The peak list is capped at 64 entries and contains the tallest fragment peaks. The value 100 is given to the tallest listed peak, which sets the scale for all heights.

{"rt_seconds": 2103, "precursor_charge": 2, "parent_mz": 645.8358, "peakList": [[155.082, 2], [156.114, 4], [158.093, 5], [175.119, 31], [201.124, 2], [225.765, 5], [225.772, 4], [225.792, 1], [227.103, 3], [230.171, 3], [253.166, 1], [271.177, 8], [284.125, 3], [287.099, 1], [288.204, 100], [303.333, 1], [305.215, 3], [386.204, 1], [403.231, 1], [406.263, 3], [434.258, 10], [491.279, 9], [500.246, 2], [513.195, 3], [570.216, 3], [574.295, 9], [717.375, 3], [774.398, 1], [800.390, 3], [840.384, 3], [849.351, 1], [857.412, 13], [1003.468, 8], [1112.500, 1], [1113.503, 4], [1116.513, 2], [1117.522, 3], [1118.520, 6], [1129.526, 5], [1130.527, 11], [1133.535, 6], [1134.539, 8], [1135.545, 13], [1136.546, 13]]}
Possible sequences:
#1 [+304.2071]-EGPEGNDIR 0.99
PTMs: a TMTpro tag on the N-terminus
Monoisotopic mass: 1289.6536 Da
Error: +2.6 ppm
Explained intensity: 70%
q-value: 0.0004
Precursor neutral mass: 1289.657 Da
Peaks accounted for: 175.119 (y1) | 288.204 (y2) | 403.231 (y3) | 574.295 (y5) | 800.390 (y7) | 857.412 (y8) | 434.258 (b1) | 491.279 (b2) | 717.375 (b4) | 774.398 (b5) | 1003.468 (b7) | 158.093 (y1-NH3) | 271.177 (y2-NH3) | 386.204 (y3-NH3) | 500.246 (y4-NH3) | 840.384 (y8-NH3) | 406.263 (a1) | 155.082 (int(GP)) | 227.103 (int(PE)) | 284.125 (int(GPE)) | 287.099 (int(GND)) | 513.195 (int(PEGND)) | 305.215 (cleaved tag)

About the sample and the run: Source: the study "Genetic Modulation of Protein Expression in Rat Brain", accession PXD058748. The sample was obtained from Rattus norvegicus. Sample details: material: whole brain. The digesting enzyme was trypsin. The peptide ions were fragmented by HCD; the mass spectrometer was Orbitrap Fusion.